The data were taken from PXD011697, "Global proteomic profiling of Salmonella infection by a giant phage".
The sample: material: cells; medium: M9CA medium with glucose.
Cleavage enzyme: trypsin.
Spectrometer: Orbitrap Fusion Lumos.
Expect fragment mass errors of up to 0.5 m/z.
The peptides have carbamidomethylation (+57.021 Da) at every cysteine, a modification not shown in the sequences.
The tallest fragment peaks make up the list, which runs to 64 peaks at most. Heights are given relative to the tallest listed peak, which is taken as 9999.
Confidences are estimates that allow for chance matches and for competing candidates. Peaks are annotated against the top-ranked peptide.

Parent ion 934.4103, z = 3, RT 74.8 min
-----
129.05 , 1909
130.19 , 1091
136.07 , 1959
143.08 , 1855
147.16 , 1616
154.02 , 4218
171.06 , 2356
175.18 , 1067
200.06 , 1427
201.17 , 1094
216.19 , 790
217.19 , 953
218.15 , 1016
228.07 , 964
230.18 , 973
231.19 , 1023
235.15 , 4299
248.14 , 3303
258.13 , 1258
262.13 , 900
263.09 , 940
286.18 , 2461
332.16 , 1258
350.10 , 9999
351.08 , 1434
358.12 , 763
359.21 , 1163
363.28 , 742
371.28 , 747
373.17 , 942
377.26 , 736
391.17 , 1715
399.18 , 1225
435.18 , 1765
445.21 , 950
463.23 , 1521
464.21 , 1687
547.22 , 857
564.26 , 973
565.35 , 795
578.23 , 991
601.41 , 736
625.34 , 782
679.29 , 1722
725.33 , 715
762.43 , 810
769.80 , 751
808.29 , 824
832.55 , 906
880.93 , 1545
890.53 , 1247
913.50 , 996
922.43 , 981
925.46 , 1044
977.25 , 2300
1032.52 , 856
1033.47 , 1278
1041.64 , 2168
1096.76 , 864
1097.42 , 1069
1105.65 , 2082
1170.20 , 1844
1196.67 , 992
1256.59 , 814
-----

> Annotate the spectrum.
y1 = 147.16, y2 = 248.14, y3 = 377.26, y4 = 464.21, y5 = 578.23, y6 = 679.29, y7 = 808.29, y8 = 922.43, y12 2+ = 725.33, y14 2+ = 832.55, y16 2+ = 977.25, y17 2+ = 1041.64, y18 2+ = 1105.65, y19 2+ = 1170.20, b2 = 235.15, b3 = 350.10, b4 = 463.23, y1-H2O = 129.05, y2-H2O = 230.18, y3-H2O = 359.21, y17-H2O 2+ = 1032.52, b3-H2O = 332.16, b4-H2O = 445.21, a4 = 435.18, a5 = 564.26, b3 isotope = 351.08

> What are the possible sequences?
SM[Oxidation]DLEQECETLREELNETNSETK
Confidence: almost certain, 99%

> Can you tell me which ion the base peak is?
The peak at m/z 350.10 is the ion b3, which here means the first 3 residues (SMD), charge 1+.